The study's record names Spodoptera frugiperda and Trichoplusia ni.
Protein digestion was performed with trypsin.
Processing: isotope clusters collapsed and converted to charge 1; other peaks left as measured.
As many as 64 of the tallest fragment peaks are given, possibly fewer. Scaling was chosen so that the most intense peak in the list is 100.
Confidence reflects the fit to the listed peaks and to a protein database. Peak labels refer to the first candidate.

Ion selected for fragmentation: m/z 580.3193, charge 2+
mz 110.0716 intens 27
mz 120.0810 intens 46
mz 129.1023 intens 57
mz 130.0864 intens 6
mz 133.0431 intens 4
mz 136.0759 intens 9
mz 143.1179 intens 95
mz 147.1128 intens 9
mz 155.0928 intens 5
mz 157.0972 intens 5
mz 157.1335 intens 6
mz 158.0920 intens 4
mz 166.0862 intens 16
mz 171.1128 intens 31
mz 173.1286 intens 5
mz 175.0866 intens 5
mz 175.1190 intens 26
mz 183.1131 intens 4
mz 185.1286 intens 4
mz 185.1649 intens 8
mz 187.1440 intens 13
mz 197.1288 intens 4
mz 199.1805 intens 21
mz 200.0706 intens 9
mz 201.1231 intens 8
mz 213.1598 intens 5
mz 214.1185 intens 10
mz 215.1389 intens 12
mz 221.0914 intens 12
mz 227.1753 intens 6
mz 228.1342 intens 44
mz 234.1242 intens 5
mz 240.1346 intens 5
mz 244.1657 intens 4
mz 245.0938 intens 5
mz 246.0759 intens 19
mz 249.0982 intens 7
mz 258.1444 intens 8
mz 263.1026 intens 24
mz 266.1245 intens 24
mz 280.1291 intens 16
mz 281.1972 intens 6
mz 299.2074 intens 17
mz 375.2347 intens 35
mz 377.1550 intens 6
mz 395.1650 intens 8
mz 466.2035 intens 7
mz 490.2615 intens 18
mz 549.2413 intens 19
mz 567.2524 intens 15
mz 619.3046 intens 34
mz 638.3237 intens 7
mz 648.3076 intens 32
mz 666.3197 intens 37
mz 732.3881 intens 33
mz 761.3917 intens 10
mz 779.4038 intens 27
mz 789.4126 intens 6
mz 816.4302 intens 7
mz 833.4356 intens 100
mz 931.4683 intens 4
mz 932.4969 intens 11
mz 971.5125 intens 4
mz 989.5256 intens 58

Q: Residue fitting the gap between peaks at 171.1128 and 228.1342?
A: Subtraction gives 57.0214, which matches the residue mass of glycine (G) (57.0215).

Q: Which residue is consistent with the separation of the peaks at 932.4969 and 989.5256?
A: The gap comes to 57.0287. The residue that fits is glycine (G), residue mass 57.0215.

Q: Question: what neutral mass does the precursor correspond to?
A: 1158.624 Da, i.e. (m/z − 1.00728) × 2.

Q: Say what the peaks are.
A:
| m/z | ion |
|---|---|
| 175.1190 | y1 |
| 375.2347 | y3 |
| 490.2615 | y4 |
| 619.3046 | y5 |
| 732.3881 | y6 |
| 833.4356 | y7 |
| 932.4969 | y8 |
| 989.5256 | y9 |
| 171.1128 | b2 |
| 228.1342 | b3 |
| 158.0920 | y1-NH3 |
| 971.5125 | y9-H2O |
| 143.1179 | a2 |
| 129.1023 | int(GV-CO) |
| 157.0972 | int(GV) |
| 173.1286 | int(VT-CO) |
| 183.1131 | int(VT-H2O) |
| 187.1440 | int(TL-CO) |
| 197.1288 | int(TL-H2O) |
| 201.1231 | int(VT) |
| 215.1389 | int(TL) |
| 240.1346 | int(GVT-H2O) |
| 258.1444 | int(GVT) |

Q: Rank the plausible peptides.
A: GIGVTLEDSLR
Posterior probability: 99%
Alternatives: -

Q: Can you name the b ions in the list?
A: b2 and b3.

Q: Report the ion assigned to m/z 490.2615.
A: The annotation at m/z 490.2615 is y4, which stands for the last 4 residues (DSLR), charge 1+.

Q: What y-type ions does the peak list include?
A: y1, y3, y4, y5, y6, y7, y8 and y9.